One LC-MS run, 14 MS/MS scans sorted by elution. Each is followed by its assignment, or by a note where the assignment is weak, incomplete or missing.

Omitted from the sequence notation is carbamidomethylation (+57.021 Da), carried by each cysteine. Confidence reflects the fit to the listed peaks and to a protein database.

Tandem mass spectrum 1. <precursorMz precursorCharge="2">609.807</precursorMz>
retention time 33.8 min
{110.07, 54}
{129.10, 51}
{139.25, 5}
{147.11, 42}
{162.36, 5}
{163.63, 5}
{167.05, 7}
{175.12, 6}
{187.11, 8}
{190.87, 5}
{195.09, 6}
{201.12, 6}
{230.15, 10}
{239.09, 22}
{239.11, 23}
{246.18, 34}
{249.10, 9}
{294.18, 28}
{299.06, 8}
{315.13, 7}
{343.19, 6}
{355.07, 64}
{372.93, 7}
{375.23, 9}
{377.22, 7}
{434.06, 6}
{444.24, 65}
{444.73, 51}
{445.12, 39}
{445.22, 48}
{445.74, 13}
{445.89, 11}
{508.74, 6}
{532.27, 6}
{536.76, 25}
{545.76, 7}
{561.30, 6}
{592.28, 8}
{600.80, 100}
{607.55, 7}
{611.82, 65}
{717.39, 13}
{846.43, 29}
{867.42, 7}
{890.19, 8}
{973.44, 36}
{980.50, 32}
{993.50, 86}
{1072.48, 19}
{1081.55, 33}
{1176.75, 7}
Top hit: HTLNQIDEVK plus a sodium ion in place of a proton (+21.982 Da), site not determined
Confidence: fairly confident, 90%
Runners-up: none close
Protein: Alpha-2-HS-glycoprotein (AHSG, P02765)
Precursor neutral mass: 1217.599 Da
Identified fragments: 600.80 [p-H2O++], 110.07 [immonium H], 129.10 [y1-H2O+], 147.11 [y1+], 973.44 [b8+], 246.18 [y2+], 1081.55 [y9+], 980.50 [y8+], 536.76 [b9++], 239.11 [b2+], 375.23 [y3+], 867.42 [y7+], 532.27 [y9-H2O++]

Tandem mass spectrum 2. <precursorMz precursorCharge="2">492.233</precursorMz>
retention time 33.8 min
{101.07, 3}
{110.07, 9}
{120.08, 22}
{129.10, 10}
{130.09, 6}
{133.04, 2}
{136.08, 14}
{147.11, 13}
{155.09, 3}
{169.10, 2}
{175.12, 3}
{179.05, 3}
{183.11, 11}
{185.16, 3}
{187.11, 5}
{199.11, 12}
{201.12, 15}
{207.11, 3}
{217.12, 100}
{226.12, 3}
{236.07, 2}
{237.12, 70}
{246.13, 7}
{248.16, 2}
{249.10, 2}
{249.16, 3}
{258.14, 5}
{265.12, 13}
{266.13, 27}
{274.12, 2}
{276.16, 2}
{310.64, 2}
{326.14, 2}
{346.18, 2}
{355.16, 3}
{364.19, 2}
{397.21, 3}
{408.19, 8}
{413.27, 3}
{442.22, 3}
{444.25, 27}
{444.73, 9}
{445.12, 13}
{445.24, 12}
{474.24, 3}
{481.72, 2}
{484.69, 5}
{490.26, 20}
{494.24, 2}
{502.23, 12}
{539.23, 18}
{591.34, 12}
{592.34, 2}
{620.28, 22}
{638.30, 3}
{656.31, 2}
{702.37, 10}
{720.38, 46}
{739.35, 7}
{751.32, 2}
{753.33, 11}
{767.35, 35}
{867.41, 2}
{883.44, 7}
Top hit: no peptide assigned
Precursor neutral mass: 982.451 Da

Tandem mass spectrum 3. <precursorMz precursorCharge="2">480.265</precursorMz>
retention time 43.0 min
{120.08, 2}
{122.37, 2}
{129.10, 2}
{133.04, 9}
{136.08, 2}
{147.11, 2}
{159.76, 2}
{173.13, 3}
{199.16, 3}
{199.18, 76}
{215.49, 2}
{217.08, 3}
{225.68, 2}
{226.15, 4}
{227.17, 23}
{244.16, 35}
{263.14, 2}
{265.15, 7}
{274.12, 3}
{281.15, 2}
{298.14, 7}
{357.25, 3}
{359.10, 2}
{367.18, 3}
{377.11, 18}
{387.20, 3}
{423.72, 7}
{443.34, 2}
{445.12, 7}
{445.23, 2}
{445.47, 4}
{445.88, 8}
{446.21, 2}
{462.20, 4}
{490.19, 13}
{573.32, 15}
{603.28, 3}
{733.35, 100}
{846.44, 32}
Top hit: ILCSEIPK
Confidence: confident, 99%
Runners-up: none close
PTMs: only the fixed ones
Share of listed intensity explained: 85%
Backbone bonds with an ion: 6 of 7
Protein: Napsin-A (NAPSA, O96009)
Precursor neutral mass: 958.515 Da
Cleavage: one end was not made by the enzyme
Order not fixed by the main ion series: S4-E5
Identified fragments: 733.35 [y6+], 199.18 [a2+], 244.16 [y2+], 846.44 [y7+], 227.17 [b2+], 377.11 [int. CSE], 573.32 [y5+], 490.19 [int. LCSE], 133.04 [immonium C(cam)], 423.72 [y7++], 226.15 [y2-H2O+], 274.12 [int. LC], 387.20 [b3+], 217.08 [int. SE], 603.28 [b5+], 357.25 [y3+], 367.18 [y6++], 359.10 [int. CSE-H2O], 147.11 [y1+], 129.10 [y1-H2O+]

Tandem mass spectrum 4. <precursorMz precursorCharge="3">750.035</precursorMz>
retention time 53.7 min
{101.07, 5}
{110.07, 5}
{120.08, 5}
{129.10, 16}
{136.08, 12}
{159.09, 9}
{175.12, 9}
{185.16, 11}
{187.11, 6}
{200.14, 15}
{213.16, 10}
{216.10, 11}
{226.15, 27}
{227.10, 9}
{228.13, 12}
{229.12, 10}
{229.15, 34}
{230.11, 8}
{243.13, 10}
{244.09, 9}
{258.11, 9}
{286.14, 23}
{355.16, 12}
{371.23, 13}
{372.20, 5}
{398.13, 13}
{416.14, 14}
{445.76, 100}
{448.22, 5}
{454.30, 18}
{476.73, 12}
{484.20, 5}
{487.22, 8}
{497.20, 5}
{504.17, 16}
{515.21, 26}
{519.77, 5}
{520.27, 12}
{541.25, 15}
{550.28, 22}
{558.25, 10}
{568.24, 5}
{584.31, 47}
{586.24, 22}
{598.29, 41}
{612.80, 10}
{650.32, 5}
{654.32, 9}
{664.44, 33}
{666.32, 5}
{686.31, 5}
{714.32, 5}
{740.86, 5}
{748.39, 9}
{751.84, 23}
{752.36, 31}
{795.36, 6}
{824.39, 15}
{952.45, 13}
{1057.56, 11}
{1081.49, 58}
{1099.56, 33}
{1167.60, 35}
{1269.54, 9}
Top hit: SRQPEPEQEPGM[Oxidation]SDPLPKPL
Confidence: tentative, 60%
Runners-up: SRQPEPEQEP[Oxidation]GMSDPLPKPL (doubtful, 25%)
Too few site-determining ions to place the modification firmly.
Protein: Pulmonary surfactant-associated protein B (SFTPB, P07988)
Precursor neutral mass: 2247.083 Da
Identified fragments, taking the likeliest candidate: 1081.49 [b9+], 584.31 [y11++], 598.29 [b5+], 1167.60 [y11+], 229.15 [y2+], 664.44 [y6+], 454.30 [y4+], 504.17 [int. PGM[Oxidation]SD], 824.39 [b7+], 541.25 [b9++], 952.45 [b8+], 355.16 [int. QPE], 476.73 [b8++], 101.07 [immonium Q], 372.20 [b3+], 484.20 [int. EPEQ]

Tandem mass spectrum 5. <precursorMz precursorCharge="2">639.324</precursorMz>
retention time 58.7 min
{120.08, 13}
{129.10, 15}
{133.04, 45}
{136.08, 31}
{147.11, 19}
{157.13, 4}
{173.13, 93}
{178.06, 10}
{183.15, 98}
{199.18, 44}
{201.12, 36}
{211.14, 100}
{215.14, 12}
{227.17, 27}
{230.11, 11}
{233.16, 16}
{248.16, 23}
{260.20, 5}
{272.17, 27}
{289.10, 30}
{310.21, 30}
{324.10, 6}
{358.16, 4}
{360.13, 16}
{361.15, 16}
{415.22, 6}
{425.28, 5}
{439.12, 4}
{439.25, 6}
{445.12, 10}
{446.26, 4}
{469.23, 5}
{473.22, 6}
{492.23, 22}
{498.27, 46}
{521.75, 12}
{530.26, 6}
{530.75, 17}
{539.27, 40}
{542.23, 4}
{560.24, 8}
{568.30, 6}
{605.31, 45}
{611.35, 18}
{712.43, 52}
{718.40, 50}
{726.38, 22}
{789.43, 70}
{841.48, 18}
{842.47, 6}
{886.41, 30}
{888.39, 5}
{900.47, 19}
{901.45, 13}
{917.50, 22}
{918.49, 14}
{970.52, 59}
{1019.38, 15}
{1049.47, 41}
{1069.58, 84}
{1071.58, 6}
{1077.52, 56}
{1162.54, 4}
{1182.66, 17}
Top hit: SLCQAILDETK
Confidence: confident, 99%
Runners-up: none close
PTMs: only the fixed ones
Share of listed intensity explained: 39%
Backbone bonds with an ion: 8 of 10
Protein: Annexin A1 (ANXA1, P04083)
Precursor neutral mass: 1276.633 Da
Cleavage: one end was not made by the enzyme
Order not fixed by the main ion series: S1-L2, D8-E9
Identified fragments: 173.13 [a2+], 789.43 [y7+], 1077.52 [y9+], 718.40 [y6+], 133.04 [immonium C(cam)], 605.31 [y5+], 539.27 [y9++], 201.12 [b2+], 248.16 [y2+], 917.50 [y8+], 492.23 [y4+], 147.11 [y1+], 900.47 [y8-NH3+], 530.75 [y9-NH3++], 360.13 [int. CQA], 361.15 [b3+], 129.10 [y1-H2O+], 560.24 [b5+], 530.26 [y9-H2O++], 473.22 [int. LCQA], 542.23 [b5-H2O+], 358.16 [int. LDE]

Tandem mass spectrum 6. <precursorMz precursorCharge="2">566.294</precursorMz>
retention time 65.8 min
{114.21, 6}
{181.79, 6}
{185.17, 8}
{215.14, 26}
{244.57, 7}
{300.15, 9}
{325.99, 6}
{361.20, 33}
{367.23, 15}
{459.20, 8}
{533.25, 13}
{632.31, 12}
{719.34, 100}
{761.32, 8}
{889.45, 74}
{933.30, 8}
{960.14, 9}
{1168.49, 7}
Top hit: ELGISVGDWR
Confidence: confident, 99%
Runners-up: none close
PTMs: none
Share of listed intensity explained: 77%
Backbone bonds with an ion: 6 of 9
Protein: IgGFc-binding protein (FCGBP, Q9Y6R7)
Precursor neutral mass: 1130.573 Da
Cleavage: one end was not made by the enzyme
Order not fixed by the main ion series: E1-L2, G7-D8, W9-R10
Identified fragments: 719.34 [y6+], 889.45 [y8+], 361.20 [y2+], 215.14 [a2+], 533.25 [y4+], 632.31 [y5+], 300.15 [b3+], 459.20 [y3-NH3+]

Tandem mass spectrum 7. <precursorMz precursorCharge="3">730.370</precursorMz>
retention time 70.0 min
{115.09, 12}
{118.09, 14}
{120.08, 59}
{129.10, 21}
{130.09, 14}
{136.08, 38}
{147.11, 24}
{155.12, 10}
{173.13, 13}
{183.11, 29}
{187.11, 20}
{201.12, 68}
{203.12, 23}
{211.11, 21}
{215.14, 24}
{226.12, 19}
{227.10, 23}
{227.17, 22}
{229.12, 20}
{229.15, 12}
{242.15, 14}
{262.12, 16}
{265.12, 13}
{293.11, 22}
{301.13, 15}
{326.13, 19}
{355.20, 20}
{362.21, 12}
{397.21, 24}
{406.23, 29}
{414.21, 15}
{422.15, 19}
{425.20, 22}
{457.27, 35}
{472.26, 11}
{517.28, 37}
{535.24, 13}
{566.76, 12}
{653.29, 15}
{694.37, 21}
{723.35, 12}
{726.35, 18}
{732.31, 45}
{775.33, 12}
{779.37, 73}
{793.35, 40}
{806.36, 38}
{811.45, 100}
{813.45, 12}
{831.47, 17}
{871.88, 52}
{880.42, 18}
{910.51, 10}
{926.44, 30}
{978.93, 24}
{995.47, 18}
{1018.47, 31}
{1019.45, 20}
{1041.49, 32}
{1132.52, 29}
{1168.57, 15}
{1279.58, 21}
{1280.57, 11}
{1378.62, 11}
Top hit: YHLYSEPQFNVPEKPELV
Confidence: fairly confident, 90%
Runners-up: none close
PTMs: none
Share of listed intensity explained: 30%
Backbone bonds with an ion: 8 of 17
Protein: Pantetheine hydrolase VNN2 (VNN2, O95498)
Precursor neutral mass: 2188.088 Da
Cleavage: one end was not made by the enzyme
Order not fixed by the main ion series: Y1-H2, Y4-E6, P7-Q8, F9-N10, P12-K14, P15-L17
Identified fragments: 811.45 [y7+], 120.08 [immonium F], 793.35 [b6+], 136.08 [immonium Y], 457.27 [y4+], 1018.47 [b8+], 406.23 [y7++], 694.37 [int. PEKPEL], 1279.58 [b10+], 355.20 [int. PEK], 301.13 [b2+], 414.21 [b3+], 118.09 [y1+], 775.33 [b6-H2O+], 1378.62 [b11+], 910.51 [y8+]

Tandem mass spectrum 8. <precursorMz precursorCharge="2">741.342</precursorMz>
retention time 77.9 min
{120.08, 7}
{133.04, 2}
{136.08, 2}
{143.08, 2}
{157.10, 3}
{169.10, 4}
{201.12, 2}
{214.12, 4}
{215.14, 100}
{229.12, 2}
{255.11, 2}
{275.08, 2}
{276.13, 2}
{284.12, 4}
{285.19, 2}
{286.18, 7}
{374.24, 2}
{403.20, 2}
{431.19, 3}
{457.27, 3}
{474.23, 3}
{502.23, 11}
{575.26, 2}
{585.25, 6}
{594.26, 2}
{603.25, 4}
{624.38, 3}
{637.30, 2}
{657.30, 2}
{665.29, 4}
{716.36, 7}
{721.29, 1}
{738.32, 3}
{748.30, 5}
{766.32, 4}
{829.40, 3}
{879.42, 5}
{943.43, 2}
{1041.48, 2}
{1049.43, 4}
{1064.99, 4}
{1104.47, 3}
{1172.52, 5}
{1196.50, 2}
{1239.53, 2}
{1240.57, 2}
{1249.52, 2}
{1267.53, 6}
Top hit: GGCASGLYPDAFAPV
Confidence: fairly confident, 90%
Runners-up: none close
PTMs: only the fixed ones
Share of listed intensity explained: 74%
Backbone bonds with an ion: 6 of 14
Protein: Neutrophil elastase (ELANE, P08246)
Precursor neutral mass: 1480.669 Da
Cleavage: one end was not made by the enzyme
Order not fixed by the main ion series: G1-C3, A4-L7, P9-A11, P14-V15
Identified fragments: 215.14 [y2+], 502.23 [int. PDAFA], 716.36 [y7+], 286.18 [y3+], 120.08 [immonium F], 585.25 [b7-H2O+], 1267.53 [b13+], 748.30 [b8-H2O+], 879.42 [y8+], 284.12 [int. PDA], 766.32 [b8+], 603.25 [b7+], 1049.43 [b11+], 169.10 [int. AP], 431.19 [int. PDAF], 738.32 [a8+], 1196.50 [b12+], 275.08 [b3+], 575.26 [a7+], 1249.52 [b13-H2O+], 133.04 [immonium C(cam)], 136.08 [immonium Y]

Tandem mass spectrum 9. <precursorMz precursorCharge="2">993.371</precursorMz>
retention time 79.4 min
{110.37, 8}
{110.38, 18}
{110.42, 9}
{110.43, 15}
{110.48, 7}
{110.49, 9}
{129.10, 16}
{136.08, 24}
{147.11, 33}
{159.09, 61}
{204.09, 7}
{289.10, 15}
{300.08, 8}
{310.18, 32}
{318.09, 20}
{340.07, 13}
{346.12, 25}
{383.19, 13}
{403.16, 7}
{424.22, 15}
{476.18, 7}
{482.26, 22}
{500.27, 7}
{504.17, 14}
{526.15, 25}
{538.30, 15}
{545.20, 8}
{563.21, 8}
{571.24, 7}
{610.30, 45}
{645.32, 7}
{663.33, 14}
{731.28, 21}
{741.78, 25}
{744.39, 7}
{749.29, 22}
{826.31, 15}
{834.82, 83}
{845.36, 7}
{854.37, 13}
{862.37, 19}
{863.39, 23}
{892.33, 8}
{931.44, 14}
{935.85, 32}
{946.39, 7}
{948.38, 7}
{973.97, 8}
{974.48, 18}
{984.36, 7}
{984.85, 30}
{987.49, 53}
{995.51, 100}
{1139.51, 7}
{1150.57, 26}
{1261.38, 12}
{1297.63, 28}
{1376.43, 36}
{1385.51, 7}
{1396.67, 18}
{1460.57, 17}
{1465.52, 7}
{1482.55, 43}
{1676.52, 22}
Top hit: DSDWPFCSDEDWNYK + a sodium ion in place of a proton (+21.982 Da) (site open)
Confidence: fairly confident, 90%
Runners-up: none close
Protein: Fibrinogen alpha chain (FGA, P02671)
Precursor neutral mass: 1984.727 Da
Identified fragments: 834.82 [y12++], 159.09 [immonium W], 610.30 [y4+], 1482.55 [y11+], 1376.43 [b11+], 147.11 [y1+], 935.85 [y14++], 310.18 [y2+], 984.85 [p-NH3++], 741.78 [y11++], 136.08 [immonium Y], 318.09 [b3+], 129.10 [y1-H2O+], 826.31 [y12-NH3++], 424.22 [y3+], 504.17 [b4+], 854.37 [y6+], 300.08 [b3-H2O+], 545.20 [int. EDWN], 892.33 [y13++], 1465.52 [y11-NH3+], 984.36 [p-H2O++], 476.18 [a4+], 1385.51 [y10+]

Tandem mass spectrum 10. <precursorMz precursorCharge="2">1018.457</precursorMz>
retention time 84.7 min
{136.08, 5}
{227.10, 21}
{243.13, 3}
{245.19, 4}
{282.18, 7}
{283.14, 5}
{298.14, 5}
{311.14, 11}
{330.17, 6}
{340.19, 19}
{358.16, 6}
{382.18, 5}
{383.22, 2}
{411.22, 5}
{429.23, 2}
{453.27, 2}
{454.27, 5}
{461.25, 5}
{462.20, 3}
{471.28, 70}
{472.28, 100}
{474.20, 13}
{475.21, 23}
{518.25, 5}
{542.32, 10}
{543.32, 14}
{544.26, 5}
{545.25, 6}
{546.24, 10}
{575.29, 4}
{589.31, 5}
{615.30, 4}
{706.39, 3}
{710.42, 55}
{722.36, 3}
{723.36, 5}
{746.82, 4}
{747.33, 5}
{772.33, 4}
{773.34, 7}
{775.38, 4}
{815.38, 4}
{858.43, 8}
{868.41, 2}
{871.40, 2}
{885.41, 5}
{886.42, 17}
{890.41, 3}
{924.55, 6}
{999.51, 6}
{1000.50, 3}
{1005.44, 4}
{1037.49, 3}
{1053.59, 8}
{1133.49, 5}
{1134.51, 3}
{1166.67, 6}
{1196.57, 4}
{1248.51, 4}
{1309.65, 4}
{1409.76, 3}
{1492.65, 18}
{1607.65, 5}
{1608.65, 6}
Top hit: VSIEDPFDQDDWGAWQK
Confidence: fairly confident, 90%
Runners-up: none close
PTMs: none
Share of listed intensity explained: 15%
Backbone bonds with an ion: 9 of 16
Protein: Alpha-enolase (ENO1, P06733)
Precursor neutral mass: 2034.899 Da
Cleavage: one end was not made by the enzyme
Order not fixed by the main ion series: V1-E4, P6-F7, G13-A14, W15-K17
Identified fragments: 1492.65 [y12+], 282.18 [b3-H2O+], 1608.65 [y13+ isotope], 544.26 [b5+], 1133.49 [y9+], 1607.65 [y13+], 461.25 [y3+], 589.31 [y5+], 411.22 [b4-H2O+], 747.33 [y12++ isotope], 885.41 [b8-H2O+], 775.38 [y6+], 1248.51 [y10+], 746.82 [y12++], 1005.44 [y8+], 890.41 [y7+], 429.23 [b4+]

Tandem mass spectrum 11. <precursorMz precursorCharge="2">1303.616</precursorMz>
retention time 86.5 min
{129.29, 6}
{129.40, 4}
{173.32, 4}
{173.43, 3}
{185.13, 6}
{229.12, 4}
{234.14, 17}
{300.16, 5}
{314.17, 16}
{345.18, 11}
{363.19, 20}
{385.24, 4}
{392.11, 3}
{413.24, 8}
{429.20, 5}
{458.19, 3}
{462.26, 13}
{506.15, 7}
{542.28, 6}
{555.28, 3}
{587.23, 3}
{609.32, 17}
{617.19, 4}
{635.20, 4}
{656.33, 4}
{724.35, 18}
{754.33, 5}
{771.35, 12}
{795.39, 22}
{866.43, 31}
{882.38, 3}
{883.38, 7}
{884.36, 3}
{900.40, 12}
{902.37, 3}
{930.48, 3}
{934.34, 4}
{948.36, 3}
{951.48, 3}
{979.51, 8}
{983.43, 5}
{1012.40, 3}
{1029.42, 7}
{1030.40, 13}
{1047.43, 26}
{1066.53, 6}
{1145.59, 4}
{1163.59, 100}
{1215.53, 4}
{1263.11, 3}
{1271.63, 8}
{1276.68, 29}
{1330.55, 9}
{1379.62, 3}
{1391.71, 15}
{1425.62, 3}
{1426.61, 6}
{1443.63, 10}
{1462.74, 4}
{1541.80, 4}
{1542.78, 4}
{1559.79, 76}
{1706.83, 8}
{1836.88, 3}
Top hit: IAEVENDEM[Oxidation]PADLPSLAADFVESK
Confidence: confident, 99%
Runners-up: none close
PTMs: oxidation on M9
Share of listed intensity explained: 89%
Backbone bonds with an ion: 21 of 23
Protein: Albumin (ALB, P02768)
Precursor neutral mass: 2605.217 Da
Cleavage: one end was not made by the enzyme
Order not fixed by the main ion series: I1-A2, S23-K24
Identified fragments: 1163.59 [y11+], 1559.79 [y15+], 866.43 [y8+], 1276.68 [y12+], 1047.43 [b9+], 795.39 [y7+], 363.19 [y3+], 724.35 [y6+], 609.32 [y5+], 234.14 [y2+], 314.17 [b3+], 1391.71 [y13+], 462.26 [y4+], 1030.40 [b9-NH3+], 900.40 [b8+], 771.35 [b7+], 345.18 [y3-H2O+], 1443.63 [b13+], 1330.55 [b12+], 979.51 [y9+], 1706.83 [y16+], 413.24 [b4+], 1029.42 [b9-H2O+], 506.15 [int. NDEM[Oxidation]], 1066.53 [y10+], 185.13 [b2+], 542.28 [b5+], 1426.61 [b13-NH3+], 429.20 [int. AEVE], 983.43 [b9-CH4SO+], 300.16 [int. AEV], 754.33 [b7-NH3+], 1215.53 [b11+], 385.24 [a4+], 1542.78 [y15-NH3+], 229.12 [int. EV], 656.33 [b6+], 1145.59 [y11-H2O+], 1462.74 [y14+], 882.38 [b8-H2O+], 1425.62 [b13-H2O+], 458.19 [int. VEND], 555.28 [int. PSLAAD], 1379.62 [b13-CH4SO+], 392.11 [int. DEM[Oxidation]]

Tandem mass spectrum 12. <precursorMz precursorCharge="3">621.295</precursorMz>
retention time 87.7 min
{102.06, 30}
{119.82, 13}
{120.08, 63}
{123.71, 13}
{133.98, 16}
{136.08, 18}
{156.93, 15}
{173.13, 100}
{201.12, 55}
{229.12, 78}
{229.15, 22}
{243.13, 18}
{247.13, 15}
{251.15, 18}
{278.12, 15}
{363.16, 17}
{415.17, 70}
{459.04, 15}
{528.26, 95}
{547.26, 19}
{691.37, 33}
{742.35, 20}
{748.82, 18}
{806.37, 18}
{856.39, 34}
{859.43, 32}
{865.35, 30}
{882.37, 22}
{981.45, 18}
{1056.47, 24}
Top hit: SLFTDLEAENDVLHCV
Confidence: fairly confident, 90%
Runners-up: none close
PTMs: only the fixed ones
Share of listed intensity explained: 69%
Backbone bonds with an ion: 7 of 15
Protein: Alpha-2-macroglobulin (A2M, P01023)
Precursor neutral mass: 1860.863 Da
Cleavage: one end was not made by the enzyme
Order not fixed by the main ion series: S1-L2, F3-E7, A8-E9, D11-V12, C15-V16
Identified fragments: 173.13 [a2+], 528.26 [y4+], 229.12 [int. DL], 415.17 [y3+], 120.08 [immonium F], 201.12 [b2+], 856.39 [y7+], 102.06 [immonium E], 1056.47 [y9+], 742.35 [y6+], 748.82 [y13-H2O++], 251.15 [int. LH], 806.37 [b7+], 243.13 [int. LE], 278.12 [y2+]

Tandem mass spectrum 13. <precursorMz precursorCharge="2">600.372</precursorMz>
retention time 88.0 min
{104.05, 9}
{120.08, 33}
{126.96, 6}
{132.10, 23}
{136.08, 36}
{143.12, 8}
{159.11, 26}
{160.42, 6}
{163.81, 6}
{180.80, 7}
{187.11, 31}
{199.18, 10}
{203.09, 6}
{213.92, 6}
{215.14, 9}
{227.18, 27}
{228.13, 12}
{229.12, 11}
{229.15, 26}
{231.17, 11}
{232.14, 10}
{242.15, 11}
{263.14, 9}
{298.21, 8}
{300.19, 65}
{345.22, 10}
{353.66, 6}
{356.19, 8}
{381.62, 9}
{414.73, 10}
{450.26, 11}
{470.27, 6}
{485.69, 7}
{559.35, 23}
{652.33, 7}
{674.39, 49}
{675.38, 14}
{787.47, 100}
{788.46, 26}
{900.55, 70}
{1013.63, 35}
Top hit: SVILLDTLLGR
Confidence: confident, 99%
Runners-up: none close
PTMs: none
Share of listed intensity explained: 59%
Backbone bonds with an ion: 7 of 10
Protein: Pulmonary surfactant-associated protein B (SFTPB, P07988)
Precursor neutral mass: 1198.729 Da
Cleavage: one end was not made by the enzyme
Order not fixed by the main ion series: S1-V2, T7-L8, G10-R11
Identified fragments: 787.47 [y7+], 900.55 [y8+], 300.19 [b3+], 674.39 [y6+], 1013.63 [y9+], 187.11 [b2+], 227.18 [int. IL], 159.11 [a2+], 559.35 [y5+], 229.12 [int. LD], 232.14 [y2+], 199.18 [int. IL-CO], 345.22 [y3+], 215.14 [int. TL]

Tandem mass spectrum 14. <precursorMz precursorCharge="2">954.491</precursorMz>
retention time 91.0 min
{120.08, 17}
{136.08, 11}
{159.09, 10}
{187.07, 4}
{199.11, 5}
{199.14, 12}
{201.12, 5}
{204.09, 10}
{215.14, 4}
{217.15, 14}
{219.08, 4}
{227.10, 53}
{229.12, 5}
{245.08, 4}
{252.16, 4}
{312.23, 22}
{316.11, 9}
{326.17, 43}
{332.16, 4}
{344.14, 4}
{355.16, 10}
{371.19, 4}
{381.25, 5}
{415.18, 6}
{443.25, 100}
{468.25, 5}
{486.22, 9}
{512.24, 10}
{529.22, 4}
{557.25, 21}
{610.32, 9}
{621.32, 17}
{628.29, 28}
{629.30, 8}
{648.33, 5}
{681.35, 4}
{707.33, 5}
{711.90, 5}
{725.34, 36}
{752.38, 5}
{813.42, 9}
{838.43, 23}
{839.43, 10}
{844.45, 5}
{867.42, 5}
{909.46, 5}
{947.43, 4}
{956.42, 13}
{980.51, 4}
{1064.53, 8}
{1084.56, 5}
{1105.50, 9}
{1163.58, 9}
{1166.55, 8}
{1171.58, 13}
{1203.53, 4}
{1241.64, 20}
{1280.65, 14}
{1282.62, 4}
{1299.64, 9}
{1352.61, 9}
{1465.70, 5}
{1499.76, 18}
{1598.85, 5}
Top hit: ADEVAAAPEQIAADIPEVV
Confidence: confident, 99%
Runners-up: none close
PTMs: none
Share of listed intensity explained: 46%
Backbone bonds with an ion: 12 of 18
Precursor neutral mass: 1906.967 Da
Cleavage: one end was not made by the enzyme
Order not fixed by the main ion series: A1-D2, E9-I11, A13-D14, P16-E17
Identified fragments: 443.25 [y4+], 326.17 [int. DIP], 725.34 [b8+], 628.29 [b7+], 557.25 [b6+], 217.15 [y2+], 199.14 [y2-H2O+], 355.16 [int. PEQ], 1352.61 [b14+], 813.42 [y8+], 486.22 [b5+], 610.32 [int. PEQIAA], 316.11 [b3+], 1166.55 [b12+], 415.18 [b4+], 707.33 [b8-H2O+], 1465.70 [b15+], 371.19 [int. EQI], 187.07 [b2+], 344.14 [int. DEV]

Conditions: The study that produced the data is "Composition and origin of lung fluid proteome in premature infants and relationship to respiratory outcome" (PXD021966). Source species: Homo sapiens. Global proteomics of tracheal aspirate and plasma from intubated extremely premature infants with lung injury, to find the composition and origin of lung fluid proteins and candidate biomarkers of later respiratory outcome. This deposit contains tracheal aspirate and plasma runs from different infants. Conditions of this sample: material: tracheal aspirate; clinical group: intubated premature infant with lung injury. enzyme=trypsin. The spectra come from Q Exactive, and fragmentation was by HCD.